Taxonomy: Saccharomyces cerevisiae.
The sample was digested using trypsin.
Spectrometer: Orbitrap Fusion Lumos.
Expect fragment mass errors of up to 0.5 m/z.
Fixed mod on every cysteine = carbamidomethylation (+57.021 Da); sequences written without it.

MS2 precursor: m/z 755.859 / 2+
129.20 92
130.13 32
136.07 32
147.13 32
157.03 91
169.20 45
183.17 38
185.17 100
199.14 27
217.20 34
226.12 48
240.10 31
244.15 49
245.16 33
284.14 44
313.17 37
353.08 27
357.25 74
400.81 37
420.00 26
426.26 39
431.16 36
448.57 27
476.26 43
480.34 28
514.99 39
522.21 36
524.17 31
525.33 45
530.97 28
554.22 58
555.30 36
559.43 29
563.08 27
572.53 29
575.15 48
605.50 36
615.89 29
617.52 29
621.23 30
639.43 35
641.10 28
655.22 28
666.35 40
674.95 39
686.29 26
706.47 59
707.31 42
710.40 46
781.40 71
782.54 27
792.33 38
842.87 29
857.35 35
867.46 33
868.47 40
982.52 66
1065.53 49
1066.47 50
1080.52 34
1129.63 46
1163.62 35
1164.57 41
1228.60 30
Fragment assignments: 147.13 y1; 357.25 y3; 524.17 y4; 1080.52 y10; 185.17 b2; 284.14 b3; 431.16 b4; 129.20 y1-H2O; 426.26 y4-H3PO4; 525.33 y5-H3PO4; 639.43 y6-H3PO4; 710.40 y7-H3PO4; 781.40 y8-H3PO4; 868.47 y9-H3PO4; 982.52 y10-H3PO4; 1129.63 y11-H3PO4; 1228.60 y12-H3PO4; 686.29 b7-NH3; 157.03 a2; 782.54 y8-H3PO4 iso1
Best hit: SPVM(+15.99)NSAANVS(+79.97)PLK (98%)
PTMs: oxidation on M4 and phosphorylation on S11
Calculated mass: 1509.6898 Da
Bonds covered: 6 of 13
Organism: Saccharomyces cerevisiae
Precursor neutral mass: 1509.703 Da